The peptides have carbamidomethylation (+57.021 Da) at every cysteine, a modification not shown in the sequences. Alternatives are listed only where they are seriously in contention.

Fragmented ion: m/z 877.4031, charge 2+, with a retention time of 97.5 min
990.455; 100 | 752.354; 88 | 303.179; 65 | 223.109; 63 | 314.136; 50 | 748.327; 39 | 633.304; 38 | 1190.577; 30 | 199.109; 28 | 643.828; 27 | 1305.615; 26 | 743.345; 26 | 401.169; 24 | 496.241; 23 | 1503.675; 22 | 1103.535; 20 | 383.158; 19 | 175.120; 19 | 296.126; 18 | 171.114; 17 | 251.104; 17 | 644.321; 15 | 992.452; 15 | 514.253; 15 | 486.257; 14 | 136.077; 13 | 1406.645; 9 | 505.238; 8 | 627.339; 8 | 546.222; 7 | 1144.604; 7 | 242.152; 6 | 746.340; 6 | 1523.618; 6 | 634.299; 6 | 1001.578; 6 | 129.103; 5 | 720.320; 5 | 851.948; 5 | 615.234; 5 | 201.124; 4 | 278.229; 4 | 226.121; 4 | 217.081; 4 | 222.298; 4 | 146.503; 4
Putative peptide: SYPTDSILEDQSDQR
Match confidence: 99%
Modified residues: none | Species: Homo sapiens
Fragment matches:
990.455; 100 y8 | 752.354; 88 y13^2+ | 303.179; 65 y2 | 223.109; 63 a2 | 314.136; 50 internal PTD | 748.327; 39 y6 | 633.304; 38 y5 | 1190.577; 30 y10 | 199.109; 28 internal PT | 643.828; 27 unknown | 1305.615; 26 y11 | 743.345; 26 y13-H2O^2+ | 401.169; 24 internal PTDS | 496.241; 23 unknown | 1503.675; 22 unknown | 1103.535; 20 y9 | 383.158; 19 unknown | 175.120; 19 y1 | 296.126; 18 internal PTD-H2O | 171.114; 17 internal PT-CO | 251.104; 17 b2 | 644.321; 15 unknown | 992.452; 15 unknown | 514.253; 15 internal PTDSI | 486.257; 14 unknown | 136.077; 13 imm. Y | 1406.645; 9 y12 | 505.238; 8 y4 | 627.339; 8 internal PTDSIL | 546.222; 7 b5-H2O | 1144.604; 7 unknown | 242.152; 6 unknown | 746.340; 6 b7-H2O | 1523.618; 6 unknown | 634.299; 6 unknown | 1001.578; 6 unknown | 129.103; 5 unknown | 720.320; 5 unknown | 851.948; 5 unknown | 615.234; 5 unknown | 201.124; 4 internal SI | 278.229; 4 unknown | 226.121; 4 unknown | 217.081; 4 internal TD | 222.298; 4 unknown | 146.503; 4 unknown

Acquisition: The sample was prepared from Homo sapiens. Sample conditions: method: Q Exactive, LC-MS/MS. The peptide ions were fragmented by HCD.